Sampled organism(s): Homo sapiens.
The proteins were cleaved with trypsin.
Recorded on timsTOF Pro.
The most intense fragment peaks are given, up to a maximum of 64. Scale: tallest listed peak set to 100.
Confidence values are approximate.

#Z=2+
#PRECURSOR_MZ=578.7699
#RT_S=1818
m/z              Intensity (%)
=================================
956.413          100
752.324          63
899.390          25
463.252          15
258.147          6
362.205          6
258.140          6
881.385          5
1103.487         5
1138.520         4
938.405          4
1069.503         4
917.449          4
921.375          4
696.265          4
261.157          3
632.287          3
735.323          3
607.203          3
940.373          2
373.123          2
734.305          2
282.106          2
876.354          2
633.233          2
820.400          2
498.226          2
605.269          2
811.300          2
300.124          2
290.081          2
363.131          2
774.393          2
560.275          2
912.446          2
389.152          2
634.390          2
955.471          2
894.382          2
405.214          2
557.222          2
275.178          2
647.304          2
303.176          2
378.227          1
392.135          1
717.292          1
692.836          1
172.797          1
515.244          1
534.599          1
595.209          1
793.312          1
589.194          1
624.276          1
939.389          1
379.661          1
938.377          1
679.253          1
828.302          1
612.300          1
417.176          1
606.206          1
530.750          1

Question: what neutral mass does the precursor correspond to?
1155.525 Da [(m/z − 1.00728) × 2].

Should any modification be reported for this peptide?
Yes, specifically propionamide on C5.

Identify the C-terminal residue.
Lysine, K.

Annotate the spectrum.
m/z 261.157: y2
m/z 362.205: y3
m/z 463.252: y4
m/z 752.324: y6
m/z 899.390: y7
m/z 956.413: y8
m/z 1069.503: y9
m/z 258.147: b3
m/z 405.214: b4
m/z 560.275: y5-H2O
m/z 734.305: y6-H2O
m/z 881.385: y7-H2O
m/z 938.405: y8-H2O
m/z 939.389: y8-NH3
m/z 290.081: int(C[Propionamide]D)

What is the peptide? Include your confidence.
SLGFC[Propionamide]DTTNK
Est. probability: 0.99
Also possible: nothing close

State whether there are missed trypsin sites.
The peptide contains none.

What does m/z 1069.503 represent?
The peak at m/z 1069.503 belongs to y9, i.e. the last 9 residues (LGFCDTTNK), charge 1+.